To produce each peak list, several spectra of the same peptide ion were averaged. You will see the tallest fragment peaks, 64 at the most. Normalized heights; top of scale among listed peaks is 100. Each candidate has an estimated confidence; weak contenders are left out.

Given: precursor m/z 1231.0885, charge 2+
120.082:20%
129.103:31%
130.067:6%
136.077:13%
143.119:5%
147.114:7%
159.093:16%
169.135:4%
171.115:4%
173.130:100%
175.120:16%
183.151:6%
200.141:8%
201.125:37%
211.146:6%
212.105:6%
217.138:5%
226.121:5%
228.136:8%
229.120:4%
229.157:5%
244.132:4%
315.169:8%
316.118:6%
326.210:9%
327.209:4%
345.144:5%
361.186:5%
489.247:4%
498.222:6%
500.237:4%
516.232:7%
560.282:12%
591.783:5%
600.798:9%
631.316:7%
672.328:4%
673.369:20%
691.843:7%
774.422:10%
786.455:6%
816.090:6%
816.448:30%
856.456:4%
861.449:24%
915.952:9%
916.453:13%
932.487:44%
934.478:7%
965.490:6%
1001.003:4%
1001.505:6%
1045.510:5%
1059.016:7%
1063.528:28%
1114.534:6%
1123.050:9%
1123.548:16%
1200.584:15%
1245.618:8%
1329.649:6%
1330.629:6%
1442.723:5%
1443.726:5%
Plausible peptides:
- TVEDAVKEM[Oxidation]LEHMASTLAQGER (prob. 99%)
Mods: oxidation on M9 | Intensity explained: 53% | Source protein: Integration host factor subunit beta (ihfB, P0A6Y1) | Position in protein: 21-42 | Order not fixed by the main ion series: T1-V2, E3-A5, V6-M9, G20-E21
Ions assigned:
ion	m/z
a2	173.130
y9	932.487
b2	201.125
y10	1063.528
y8	861.449
y6	673.369
y1	175.120
y11	1200.584
y5	560.282
y7	774.422
y11²⁺	600.798
b11²⁺	631.316
b5	516.232
y12	1329.649
b5-H2O	498.222
EDA internal	316.118
y3	361.186
y10-H2O	1045.510
y13 iso1	1443.726
AV-CO internal	143.119
y13	1442.723
y4	489.247
VE internal	229.120
AV internal	171.115

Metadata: The sample was prepared from Escherichia coli. Fragmentation technique: HCD.